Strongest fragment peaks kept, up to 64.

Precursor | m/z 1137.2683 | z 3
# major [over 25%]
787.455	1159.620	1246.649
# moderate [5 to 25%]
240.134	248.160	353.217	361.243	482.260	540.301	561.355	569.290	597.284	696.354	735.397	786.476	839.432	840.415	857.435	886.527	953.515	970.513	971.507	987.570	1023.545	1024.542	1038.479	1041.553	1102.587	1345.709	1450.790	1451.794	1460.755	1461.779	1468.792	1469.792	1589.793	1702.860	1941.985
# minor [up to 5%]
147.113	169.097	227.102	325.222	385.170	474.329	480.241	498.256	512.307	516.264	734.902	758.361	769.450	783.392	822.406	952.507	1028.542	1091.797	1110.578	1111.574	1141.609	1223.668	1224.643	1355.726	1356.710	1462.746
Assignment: EATTLANGVLASLNLPAAIEDVSGDTVPQ[Deamidated]SILTK
P(correct): 99%
Theoretical neutral mass: 3408.7876 Da
Precursor mass error: -1.3 ppm
Cleavages seen: 23 of 33
Neutral mass: 3408.783 Da
Order not fixed by the main ion series: E1-L5, A6-G8, L13-N14, P16-A18, P28-Q29
Peak labels: 147.113 = y1 | 169.097 = PA internal | 227.102 = PQ[Deamidated] internal | 240.134 = PAA internal | 248.160 = y2 | 353.217 = LPAA internal | 361.243 = y3 | 385.170 = b4-H2O | 474.329 = y4 | 482.260 = PAAIE internal | 498.256 = b5-H2O | 516.264 = b5 | 540.301 = PQ[Deamidated]SIL internal | 561.355 = y5 | 569.290 = b6-H2O | 597.284 = PAAIED internal | 758.361 = b8 | 769.450 = y7-H2O | 787.455 = y7 | 839.432 = b9-H2O | 840.415 = b9-NH3 | 857.435 = b9 | 886.527 = y8 | 952.507 = b10-H2O | 970.513 = b10 | 971.507 = y19^2+ | 987.570 = y9 | 1023.545 = b11-H2O | 1024.542 = b11-NH3 | 1041.553 = b11 | 1102.587 = y10 | 1110.578 = b12-H2O | 1111.574 = b12-NH3 | 1141.609 = y22^2+ | 1159.620 = y11 | 1223.668 = b13-H2O | 1224.643 = b13-NH3 | 1246.649 = y12 | 1345.709 = y13 | 1355.726 = b14 | 1450.790 = b15-H2O | 1451.794 = b15-NH3 | 1460.755 = y14 | 1468.792 = b15 | 1469.792 = b15 M+1 | 1589.793 = y15 | 1702.860 = y16 | 1941.985 = y19

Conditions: The sample is from Homo sapiens. Experimental condition: strain: HEK293T; material: virus-like particles; genotype: GAG-FADD bait. The digesting enzyme was trypsin. Fragmentation = HCD.